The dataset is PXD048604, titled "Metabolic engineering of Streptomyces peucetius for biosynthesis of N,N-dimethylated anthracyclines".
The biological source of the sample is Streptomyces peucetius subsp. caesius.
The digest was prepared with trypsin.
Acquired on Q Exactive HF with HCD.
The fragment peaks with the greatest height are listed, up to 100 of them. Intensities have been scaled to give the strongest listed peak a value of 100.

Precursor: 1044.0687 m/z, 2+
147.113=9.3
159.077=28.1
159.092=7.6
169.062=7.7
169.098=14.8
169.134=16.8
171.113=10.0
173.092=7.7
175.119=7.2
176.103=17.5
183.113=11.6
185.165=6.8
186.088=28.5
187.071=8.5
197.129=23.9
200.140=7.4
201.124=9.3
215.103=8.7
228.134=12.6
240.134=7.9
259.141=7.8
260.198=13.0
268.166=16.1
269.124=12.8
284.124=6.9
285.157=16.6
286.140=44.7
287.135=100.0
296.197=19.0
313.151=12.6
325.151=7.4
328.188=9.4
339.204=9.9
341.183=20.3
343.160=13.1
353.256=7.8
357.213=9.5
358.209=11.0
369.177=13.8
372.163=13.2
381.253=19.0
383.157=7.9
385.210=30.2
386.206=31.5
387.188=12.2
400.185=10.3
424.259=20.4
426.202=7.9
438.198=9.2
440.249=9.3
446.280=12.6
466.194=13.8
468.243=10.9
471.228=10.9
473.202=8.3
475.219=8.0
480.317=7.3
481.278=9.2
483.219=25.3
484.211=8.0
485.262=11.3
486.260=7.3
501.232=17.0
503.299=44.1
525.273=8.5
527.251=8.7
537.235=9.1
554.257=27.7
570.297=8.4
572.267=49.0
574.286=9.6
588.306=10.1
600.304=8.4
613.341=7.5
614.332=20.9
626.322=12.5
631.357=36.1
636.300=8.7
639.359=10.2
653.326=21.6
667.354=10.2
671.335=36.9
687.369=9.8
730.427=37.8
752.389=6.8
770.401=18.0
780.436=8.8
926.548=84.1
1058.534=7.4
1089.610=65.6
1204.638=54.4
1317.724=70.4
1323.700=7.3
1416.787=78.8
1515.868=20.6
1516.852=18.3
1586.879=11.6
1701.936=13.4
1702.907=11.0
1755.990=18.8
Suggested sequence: TGQVDAVVIDYPVVQGWLK
Assignment confidence: very strong
Modified residues: none; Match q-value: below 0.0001; Source protein: ABC transporter substrate-binding protein (OGH68_34655, A0ABY6IIE9); Position in protein: 173-191; Species: Streptomyces peucetius; Precursor neutral mass: 2086.123 Da; Order not shown by the fragments: T1-G2, P12-V13
Annotated peaks: 147.113 y1, 260.198 y2, 446.280 y3, 503.299 y4, 631.357 y5, 730.427 y6, 926.548 y8, 1089.610 y9, 1204.638 y10, 1317.724 y11, 1416.787 y12, 1515.868 y13, 1701.936 y15, 159.077 b2, 287.135 b3, 386.206 b4, 501.232 b5, 572.267 b6, 671.335 b7, 770.401 b8, 614.332 y5-NH3, 269.124 b3-H2O, 369.177 b4-NH3, 483.219 b5-H2O, 484.211 b5-NH3, 554.257 b6-H2O, 653.326 b7-H2O, 752.389 b8-H2O, 259.141 a3, 358.209 a4, 169.134 internal PV-CO, 171.113 internal AV, 186.088 internal GQ, 187.071 internal DA, 197.129 internal PV, 200.140 internal QV-CO, 215.103 internal VD, 228.134 internal QV, 285.157 internal GQV, 286.140 internal VDA, 296.197 internal PVV, 328.188 internal VID, 343.160 internal QVD, 385.210 internal VDAV, 400.185 internal GQVD, 424.259 internal PVVQ, 475.219 internal DYPV, 481.278 internal PVVQG, 667.354 internal PVVQGW, 159.092 imm(W)